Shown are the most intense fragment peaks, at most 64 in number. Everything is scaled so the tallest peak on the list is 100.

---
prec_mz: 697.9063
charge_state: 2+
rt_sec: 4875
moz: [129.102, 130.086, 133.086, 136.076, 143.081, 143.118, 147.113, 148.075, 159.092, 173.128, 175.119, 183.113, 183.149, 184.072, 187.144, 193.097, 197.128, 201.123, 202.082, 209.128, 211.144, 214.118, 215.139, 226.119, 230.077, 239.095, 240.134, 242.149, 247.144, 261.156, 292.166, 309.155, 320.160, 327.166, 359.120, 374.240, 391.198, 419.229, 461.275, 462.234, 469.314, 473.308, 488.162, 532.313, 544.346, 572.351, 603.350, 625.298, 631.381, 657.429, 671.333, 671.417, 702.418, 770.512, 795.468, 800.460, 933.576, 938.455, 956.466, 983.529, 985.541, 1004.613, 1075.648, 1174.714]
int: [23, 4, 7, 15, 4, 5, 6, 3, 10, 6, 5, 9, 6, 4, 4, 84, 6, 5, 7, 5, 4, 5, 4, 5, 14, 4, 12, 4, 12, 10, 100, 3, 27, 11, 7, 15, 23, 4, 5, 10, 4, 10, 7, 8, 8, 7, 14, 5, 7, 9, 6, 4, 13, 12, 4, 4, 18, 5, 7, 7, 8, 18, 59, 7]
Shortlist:
1. [Carbamidomethyl]-YVAAYLLAVLGGK (confidence 85%)
2. something else (confidence 15%)
PTMs: carbamidomethylation on the N-terminus
Theoretical neutral mass: 1393.7969 Da
Mass error: +0.8 ppm
Bond coverage: 11 of 12
Neutral mass: 1393.798 Da
Assigned peaks: 147.11 is y1, 261.16 is y3, 374.24 is y4, 473.31 is y5, 544.35 is y6, 657.43 is y7, 770.51 is y8, 933.58 is y9, 1004.61 is y10, 1075.65 is y11, 1174.71 is y12, 320.16 is b2, 391.20 is b3, 462.23 is b4, 625.30 is b5, 129.10 is y1-H2O, 130.09 is y1-NH3, 193.10 is a1, 292.17 is a2, 143.08 is internal AA, 242.15 is internal VAA, 419.23 is internal AAYL, 461.28 is internal AYLL, 136.08 is Imm-Y

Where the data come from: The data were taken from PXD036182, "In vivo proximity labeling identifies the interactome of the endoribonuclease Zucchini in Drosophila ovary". Derived from Drosophila melanogaster. The sample: material: ovary; genotype: transgenic Zucchini-TurboID; treatment: bait: Zucchini-TurboID; extract: streptavidin-enriched biotinylated peptides. Protease used: trypsin. These are HCD spectra acquired on Orbitrap Eclipse.